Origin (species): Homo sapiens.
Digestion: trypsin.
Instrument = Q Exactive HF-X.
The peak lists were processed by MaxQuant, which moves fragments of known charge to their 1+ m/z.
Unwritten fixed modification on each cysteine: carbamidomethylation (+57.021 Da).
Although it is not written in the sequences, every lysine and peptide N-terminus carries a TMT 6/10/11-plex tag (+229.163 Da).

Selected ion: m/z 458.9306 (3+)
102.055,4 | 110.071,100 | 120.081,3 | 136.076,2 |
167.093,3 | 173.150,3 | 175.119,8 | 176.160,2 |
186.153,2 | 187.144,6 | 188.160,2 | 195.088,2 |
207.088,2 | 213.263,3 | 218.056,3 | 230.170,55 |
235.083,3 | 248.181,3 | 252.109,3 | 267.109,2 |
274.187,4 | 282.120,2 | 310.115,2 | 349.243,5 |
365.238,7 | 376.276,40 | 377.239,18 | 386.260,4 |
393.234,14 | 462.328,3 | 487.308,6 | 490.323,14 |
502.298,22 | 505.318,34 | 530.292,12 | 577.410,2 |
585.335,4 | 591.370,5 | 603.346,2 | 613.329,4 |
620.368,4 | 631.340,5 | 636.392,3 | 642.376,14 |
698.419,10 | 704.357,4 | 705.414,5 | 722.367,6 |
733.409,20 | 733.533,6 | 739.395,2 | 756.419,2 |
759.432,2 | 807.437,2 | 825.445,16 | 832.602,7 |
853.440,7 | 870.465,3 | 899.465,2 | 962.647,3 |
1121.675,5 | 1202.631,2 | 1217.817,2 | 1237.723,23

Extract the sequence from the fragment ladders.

Precursor record: m/z 458.9306 | charge 3+ | neutral mass 1373.770 Da.

y series from the C-terminal end, starting value H2O + H+ (19.018):
y1 376.276: +357.258 = K(+229.16)
y2 505.318: +129.042 = E
y3 642.376: +137.058 = H
y4 756.419: +114.043 = N
Gap from the last y ion to MH+: 618.36 = a stretch that the mass alone does not identify

The b series goes from the N-terminus, and its starting value is a proton (1.007):
b1 377.239: +376.232 = F with the terminal +229.16
b2 490.323: +113.084 = L/I
b4 733.409: +243.086 = maybe D + Q, or E + N, or G + W; order not shown
b5 870.465: +137.056 = H
MH+ less water exceeds the last b ion by 486.30, corresponding to maybe E + K(+229.16); order not shown

The complement of y 756.419 lies 129.04 from b 490.323: E

Calculated mass 1373.771 Da; matched peptide FLENHEK. Telling L from I takes more than these masses.

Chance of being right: 99%
Peaks accounted for:
102.055  immonium E
110.071  immonium H
120.081  immonium F
230.170  whole tag
252.109  NH internal
267.109  HE internal
349.243  a1
376.276  y1
377.239  b1
462.328  a2
487.308  y2-H2O
490.323  b2
505.318  y2
591.370  a3
642.376  y3
705.414  a4
733.409  b4
739.395  y4-NH3
756.419  y4
853.440  b5-NH3
870.465  b5